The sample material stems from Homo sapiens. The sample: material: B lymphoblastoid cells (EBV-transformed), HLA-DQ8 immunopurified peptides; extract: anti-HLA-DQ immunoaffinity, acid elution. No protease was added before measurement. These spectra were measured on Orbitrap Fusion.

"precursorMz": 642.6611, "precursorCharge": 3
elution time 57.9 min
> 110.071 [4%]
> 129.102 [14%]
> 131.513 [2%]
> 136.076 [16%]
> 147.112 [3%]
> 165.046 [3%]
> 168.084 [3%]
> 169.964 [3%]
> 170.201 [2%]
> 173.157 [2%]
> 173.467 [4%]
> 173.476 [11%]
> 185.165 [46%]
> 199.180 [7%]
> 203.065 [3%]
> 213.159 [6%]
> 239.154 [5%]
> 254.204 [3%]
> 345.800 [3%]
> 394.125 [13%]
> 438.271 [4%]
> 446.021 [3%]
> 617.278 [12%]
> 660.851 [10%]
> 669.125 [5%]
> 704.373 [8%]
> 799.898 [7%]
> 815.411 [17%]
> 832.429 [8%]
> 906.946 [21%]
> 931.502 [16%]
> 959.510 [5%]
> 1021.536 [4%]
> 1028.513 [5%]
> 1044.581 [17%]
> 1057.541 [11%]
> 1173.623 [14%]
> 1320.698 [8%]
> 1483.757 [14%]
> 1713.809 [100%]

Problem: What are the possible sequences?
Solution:
  LVDDYFELVQHEYKK (very strong, 99%)

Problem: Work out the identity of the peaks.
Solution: 147.112 -> y1 +K; 438.271 -> y3 +YK; 704.373 -> y5 +HE; 832.429 -> y6 +Q; 931.502 -> y7 +V; 1044.581 -> y8 +L; 1173.623 -> y9 +E; 1320.698 -> y10 +F; 660.851 -> y10^2; 1483.757 -> y11 +Y; 799.898 -> y12^2 +D; 1713.809 -> y13 +D; 906.946 -> y14^2 +V; 213.159 -> b2 +LV; 129.102 -> y1-18; 815.411 -> y6-17; 185.165 -> a2; 394.125 -> int DDY; 110.071 -> imm(H); 136.076 -> imm(Y)

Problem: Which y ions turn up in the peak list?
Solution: y1, y3, y5, y6, y7, y8, y9, y10, y11, y12, y13 and y14.

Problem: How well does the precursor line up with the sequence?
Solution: m/z (calc) = 642.6596; error = +2.3 ppm.

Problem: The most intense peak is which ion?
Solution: You are looking at y13 at m/z 1713.809, which corresponds to the last 13 residues (DDYFELVQHEYKK), charge 1+.